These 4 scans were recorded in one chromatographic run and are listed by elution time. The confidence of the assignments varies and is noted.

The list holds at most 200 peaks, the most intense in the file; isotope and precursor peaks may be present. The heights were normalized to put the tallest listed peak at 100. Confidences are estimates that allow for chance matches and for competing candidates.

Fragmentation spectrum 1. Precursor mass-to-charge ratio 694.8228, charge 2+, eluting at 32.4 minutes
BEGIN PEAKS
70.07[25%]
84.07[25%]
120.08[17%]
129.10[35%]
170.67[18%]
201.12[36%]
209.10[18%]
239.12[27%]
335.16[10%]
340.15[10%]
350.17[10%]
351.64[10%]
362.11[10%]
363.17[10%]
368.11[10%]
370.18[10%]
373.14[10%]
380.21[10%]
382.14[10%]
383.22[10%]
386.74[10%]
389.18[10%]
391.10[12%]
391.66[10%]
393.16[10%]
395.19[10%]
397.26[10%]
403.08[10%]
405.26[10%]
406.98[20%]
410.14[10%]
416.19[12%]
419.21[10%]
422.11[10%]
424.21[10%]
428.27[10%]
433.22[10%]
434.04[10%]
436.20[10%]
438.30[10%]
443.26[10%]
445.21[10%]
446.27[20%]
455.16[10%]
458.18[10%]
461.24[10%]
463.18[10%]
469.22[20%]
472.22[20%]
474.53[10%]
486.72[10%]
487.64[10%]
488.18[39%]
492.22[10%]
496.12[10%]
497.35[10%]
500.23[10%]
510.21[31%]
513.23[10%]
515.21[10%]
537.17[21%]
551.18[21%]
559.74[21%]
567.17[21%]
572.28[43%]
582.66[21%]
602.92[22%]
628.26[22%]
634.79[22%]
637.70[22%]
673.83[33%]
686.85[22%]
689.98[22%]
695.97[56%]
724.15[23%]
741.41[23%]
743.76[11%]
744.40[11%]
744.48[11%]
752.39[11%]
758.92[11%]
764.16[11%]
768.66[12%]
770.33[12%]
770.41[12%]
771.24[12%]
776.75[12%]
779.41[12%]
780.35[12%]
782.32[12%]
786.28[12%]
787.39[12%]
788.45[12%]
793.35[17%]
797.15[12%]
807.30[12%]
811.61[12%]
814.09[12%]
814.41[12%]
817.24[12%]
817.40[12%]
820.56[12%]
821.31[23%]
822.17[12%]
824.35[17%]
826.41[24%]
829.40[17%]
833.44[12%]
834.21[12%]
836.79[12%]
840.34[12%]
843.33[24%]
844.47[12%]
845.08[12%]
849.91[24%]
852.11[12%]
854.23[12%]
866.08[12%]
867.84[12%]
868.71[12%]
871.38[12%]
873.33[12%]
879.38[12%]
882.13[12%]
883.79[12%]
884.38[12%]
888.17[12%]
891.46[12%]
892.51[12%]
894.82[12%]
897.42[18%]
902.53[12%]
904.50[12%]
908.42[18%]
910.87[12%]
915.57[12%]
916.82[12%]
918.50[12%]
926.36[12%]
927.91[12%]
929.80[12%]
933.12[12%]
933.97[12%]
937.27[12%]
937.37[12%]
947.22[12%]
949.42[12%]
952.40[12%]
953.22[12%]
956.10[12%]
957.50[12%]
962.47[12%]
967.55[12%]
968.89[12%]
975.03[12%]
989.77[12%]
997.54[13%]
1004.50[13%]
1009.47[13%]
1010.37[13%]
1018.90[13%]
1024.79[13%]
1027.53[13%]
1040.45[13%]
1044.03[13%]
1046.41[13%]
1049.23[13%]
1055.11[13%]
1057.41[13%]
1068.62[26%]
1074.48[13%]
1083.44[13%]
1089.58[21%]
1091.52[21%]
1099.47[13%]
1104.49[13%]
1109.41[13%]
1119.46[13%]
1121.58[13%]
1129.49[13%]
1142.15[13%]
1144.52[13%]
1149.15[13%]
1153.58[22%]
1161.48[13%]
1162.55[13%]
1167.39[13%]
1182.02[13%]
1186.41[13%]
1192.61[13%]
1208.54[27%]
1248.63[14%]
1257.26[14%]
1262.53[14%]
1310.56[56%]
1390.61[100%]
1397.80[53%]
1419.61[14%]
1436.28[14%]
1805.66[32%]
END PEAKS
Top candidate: no peptide assigned

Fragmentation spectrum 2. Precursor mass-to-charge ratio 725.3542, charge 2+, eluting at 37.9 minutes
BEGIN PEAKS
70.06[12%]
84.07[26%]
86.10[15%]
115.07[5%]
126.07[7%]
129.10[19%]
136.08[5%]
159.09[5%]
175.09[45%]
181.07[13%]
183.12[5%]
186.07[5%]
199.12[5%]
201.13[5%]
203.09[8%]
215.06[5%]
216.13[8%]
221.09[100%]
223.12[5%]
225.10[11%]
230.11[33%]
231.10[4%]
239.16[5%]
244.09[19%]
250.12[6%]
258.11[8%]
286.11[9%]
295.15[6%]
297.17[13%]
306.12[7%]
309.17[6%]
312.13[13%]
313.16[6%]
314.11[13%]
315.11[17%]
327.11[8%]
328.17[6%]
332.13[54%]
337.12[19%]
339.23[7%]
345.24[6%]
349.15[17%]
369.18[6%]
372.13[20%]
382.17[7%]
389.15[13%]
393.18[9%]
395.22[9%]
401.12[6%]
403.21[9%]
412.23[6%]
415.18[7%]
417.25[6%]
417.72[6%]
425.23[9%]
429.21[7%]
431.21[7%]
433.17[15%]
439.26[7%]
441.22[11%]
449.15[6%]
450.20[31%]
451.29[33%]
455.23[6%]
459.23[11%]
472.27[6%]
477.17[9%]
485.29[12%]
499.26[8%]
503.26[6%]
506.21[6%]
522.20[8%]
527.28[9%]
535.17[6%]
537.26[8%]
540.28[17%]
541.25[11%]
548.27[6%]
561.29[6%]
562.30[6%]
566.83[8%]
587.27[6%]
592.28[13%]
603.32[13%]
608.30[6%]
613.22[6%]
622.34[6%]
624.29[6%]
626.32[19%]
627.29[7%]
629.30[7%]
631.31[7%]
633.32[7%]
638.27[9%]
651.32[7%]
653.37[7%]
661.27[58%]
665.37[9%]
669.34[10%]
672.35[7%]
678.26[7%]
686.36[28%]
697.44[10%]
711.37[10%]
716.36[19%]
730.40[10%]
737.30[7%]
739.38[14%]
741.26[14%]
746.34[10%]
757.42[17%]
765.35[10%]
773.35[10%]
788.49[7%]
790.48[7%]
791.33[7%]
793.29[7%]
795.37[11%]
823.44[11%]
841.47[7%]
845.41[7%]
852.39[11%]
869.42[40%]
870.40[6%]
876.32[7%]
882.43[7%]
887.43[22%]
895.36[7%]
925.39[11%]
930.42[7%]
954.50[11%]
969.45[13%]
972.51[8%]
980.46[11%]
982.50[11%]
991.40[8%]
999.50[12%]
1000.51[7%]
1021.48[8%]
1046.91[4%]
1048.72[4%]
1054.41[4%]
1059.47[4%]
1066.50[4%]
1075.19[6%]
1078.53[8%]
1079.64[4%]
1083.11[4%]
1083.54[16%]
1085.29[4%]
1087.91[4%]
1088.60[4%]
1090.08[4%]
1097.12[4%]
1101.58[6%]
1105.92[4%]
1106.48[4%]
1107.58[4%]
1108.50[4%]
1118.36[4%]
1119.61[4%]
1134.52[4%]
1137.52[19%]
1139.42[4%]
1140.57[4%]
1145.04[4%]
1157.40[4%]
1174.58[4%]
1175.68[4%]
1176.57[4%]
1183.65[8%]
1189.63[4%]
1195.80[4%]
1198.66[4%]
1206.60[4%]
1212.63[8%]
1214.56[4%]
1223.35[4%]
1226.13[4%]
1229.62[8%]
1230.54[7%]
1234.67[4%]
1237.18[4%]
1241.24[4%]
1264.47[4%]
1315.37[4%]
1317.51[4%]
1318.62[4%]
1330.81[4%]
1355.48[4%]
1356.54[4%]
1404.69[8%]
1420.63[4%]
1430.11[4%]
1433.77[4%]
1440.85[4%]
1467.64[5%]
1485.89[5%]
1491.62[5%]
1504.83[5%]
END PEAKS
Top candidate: unidentified

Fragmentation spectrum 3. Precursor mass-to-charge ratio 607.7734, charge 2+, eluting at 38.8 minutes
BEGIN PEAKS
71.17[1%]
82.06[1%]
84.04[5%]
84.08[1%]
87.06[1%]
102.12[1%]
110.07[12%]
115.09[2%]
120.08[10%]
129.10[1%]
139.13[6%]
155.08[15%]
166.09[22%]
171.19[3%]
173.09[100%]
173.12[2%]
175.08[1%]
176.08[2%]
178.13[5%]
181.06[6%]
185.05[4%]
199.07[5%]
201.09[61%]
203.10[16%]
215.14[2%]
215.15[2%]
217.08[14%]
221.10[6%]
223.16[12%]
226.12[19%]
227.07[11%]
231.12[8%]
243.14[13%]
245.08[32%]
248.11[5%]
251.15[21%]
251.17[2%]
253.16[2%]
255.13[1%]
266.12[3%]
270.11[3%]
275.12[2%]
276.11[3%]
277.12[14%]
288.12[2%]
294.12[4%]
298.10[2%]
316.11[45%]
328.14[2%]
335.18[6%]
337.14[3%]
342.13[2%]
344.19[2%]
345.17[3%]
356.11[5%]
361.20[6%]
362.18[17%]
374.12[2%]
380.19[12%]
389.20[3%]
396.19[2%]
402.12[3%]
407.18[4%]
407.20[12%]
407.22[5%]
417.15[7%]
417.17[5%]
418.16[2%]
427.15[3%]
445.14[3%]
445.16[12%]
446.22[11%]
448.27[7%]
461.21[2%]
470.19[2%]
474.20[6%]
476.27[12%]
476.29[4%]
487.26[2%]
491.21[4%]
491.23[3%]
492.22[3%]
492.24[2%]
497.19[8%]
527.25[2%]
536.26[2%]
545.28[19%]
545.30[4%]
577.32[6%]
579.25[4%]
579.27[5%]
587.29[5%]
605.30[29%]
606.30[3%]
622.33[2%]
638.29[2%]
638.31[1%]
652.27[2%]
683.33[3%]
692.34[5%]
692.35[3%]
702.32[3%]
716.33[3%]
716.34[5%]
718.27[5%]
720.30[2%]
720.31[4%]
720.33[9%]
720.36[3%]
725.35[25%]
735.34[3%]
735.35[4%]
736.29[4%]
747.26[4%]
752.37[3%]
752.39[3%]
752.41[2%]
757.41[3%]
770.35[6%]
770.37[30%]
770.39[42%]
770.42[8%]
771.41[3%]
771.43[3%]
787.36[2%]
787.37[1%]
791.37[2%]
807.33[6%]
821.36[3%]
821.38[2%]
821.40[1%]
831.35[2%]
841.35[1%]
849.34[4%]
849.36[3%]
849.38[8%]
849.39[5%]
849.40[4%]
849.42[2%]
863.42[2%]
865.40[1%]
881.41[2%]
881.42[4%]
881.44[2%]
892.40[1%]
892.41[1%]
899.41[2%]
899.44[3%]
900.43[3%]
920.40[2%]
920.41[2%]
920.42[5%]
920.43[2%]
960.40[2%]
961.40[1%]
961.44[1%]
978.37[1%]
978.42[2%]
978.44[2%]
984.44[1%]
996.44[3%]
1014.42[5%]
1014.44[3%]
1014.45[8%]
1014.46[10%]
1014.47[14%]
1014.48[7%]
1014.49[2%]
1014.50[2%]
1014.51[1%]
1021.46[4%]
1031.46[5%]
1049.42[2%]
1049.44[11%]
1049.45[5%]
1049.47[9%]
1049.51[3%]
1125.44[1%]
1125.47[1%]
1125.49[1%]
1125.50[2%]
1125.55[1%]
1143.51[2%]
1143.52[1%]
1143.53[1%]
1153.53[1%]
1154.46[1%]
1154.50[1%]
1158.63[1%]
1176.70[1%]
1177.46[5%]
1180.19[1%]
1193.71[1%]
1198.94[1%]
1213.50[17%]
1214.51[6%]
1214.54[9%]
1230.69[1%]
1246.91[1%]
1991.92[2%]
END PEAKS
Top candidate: AEDEPQHLEF
ID confidence: 99%
Mods: none
Calculated mass: 1213.5251 Da
Precursor error: +5.9 ppm
Bonds covered: 8 of 9
Protein's organism: Homo sapiens
What each peak is:
84.04 imm E-H2O
110.07 imm H
120.08 imm F
166.09 y1
173.09 a2
201.09 b2
277.12 y2-H2O
288.12 a3
316.11 b3
342.13 internal-DEP
356.11 internal-EDE-H2O
374.12 internal-EDE
427.15 b4-H2O
445.16 b4
470.19 internal-DEPQ
527.25 y4-H2O
545.28 y4
605.30 internal-PQHLE
606.30 internal-PQHLE iso1
652.27 b6-H2O
752.37 y6-H2O
770.39 y6
807.33 b7
881.42 y7-H2O
892.41 a8
899.44 y7
920.42 b8
996.44 y8-H2O
1014.45 y8
1021.46 a9
1031.46 b9-H2O
1049.45 b9
1125.49 y9-H2O
1143.51 y9
1214.54 parent

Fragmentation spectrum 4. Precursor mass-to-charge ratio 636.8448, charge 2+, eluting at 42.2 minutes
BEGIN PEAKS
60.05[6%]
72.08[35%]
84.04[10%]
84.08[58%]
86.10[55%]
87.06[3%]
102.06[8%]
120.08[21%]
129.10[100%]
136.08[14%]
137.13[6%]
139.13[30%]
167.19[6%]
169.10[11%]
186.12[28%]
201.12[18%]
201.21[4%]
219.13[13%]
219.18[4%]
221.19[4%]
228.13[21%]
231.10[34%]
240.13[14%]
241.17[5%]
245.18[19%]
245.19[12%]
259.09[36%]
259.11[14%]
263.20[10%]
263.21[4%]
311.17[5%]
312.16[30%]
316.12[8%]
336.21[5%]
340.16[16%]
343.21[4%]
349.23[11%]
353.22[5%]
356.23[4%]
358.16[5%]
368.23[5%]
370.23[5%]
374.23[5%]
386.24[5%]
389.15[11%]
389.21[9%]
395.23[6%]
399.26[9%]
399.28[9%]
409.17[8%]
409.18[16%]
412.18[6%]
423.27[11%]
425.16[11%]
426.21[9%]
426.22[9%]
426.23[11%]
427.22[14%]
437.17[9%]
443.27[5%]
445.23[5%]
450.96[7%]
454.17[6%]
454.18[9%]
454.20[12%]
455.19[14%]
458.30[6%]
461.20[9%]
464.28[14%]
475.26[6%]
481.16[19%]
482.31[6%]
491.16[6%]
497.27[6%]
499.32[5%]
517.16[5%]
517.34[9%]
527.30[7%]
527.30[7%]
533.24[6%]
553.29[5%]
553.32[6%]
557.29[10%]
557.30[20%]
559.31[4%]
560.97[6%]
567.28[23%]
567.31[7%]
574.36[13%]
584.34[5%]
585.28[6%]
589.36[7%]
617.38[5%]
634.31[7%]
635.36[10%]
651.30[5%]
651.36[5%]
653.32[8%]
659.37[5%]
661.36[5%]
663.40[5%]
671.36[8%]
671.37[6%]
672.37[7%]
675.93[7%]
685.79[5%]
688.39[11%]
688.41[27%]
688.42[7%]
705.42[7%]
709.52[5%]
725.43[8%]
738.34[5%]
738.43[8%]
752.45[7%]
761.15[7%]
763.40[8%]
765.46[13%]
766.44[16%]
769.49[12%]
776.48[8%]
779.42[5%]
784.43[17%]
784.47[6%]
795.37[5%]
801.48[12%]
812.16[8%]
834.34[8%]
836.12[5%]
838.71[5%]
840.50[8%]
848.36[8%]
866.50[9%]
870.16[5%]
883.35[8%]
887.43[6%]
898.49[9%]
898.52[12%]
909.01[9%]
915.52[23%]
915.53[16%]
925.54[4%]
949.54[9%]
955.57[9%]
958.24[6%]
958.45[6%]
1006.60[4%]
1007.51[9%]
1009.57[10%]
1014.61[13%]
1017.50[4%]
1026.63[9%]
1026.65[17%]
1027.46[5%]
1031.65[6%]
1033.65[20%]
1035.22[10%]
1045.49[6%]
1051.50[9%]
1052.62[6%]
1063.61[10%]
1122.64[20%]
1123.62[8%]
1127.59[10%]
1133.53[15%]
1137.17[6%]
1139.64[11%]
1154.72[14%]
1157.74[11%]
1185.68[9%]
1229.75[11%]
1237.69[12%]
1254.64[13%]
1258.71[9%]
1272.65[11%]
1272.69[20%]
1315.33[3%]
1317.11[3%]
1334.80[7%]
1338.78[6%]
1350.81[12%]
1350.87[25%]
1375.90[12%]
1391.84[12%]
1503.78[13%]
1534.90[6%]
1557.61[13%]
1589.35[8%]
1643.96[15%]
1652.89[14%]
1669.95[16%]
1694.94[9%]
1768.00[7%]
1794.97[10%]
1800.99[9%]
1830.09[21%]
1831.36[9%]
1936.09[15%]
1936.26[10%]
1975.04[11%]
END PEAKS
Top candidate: EEVNLNGSGKLL
ID confidence: 99%
Mods: none
Calculated mass: 1271.6721 Da
Precursor error: +2.3 ppm
Bonds covered: 7 of 11
Protein's organism: Homo sapiens
What each peak is:
72.08 imm V
84.08 imm K-NH3
86.10 imm L/I
87.06 imm N
231.10 a2
245.18 y2
259.09 b2
259.11 internal-NGS
316.12 internal-NGSG
340.16 b3-H2O
358.16 b3
386.24 internal-SGKL
454.20 b4-H2O
499.32 y5-H2O
517.34 y5
557.30 a5
567.28 b5-H2O
574.36 y6
585.28 b5
671.37 y7-NH3
688.41 y7
738.34 b7-H2O
784.47 y8-NH3
801.48 y8
898.49 y9-NH3
915.52 y9
1014.61 y10
1272.69 parent

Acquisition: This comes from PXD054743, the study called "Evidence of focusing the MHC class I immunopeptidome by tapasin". Sample species: Homo sapiens. Non-denaturing cell lysis, MHC class I immunoaffinity purification with pan-HLA class I antibody W6/32, acid elution of peptides, fractionation into 9 peptide pools per line; DDA on a SCIEX TripleTOF 5600+. Experimental condition: strain: LCL 721.220; material: B-lymphoblast cell line; genotype: HLA-B*44:02 with tapasin; extract: MHC class I immunoaffinity purified peptides, acid eluted; fraction: 6. There was no protease digestion in this experiment. The peptides were measured on TripleTOF 5600.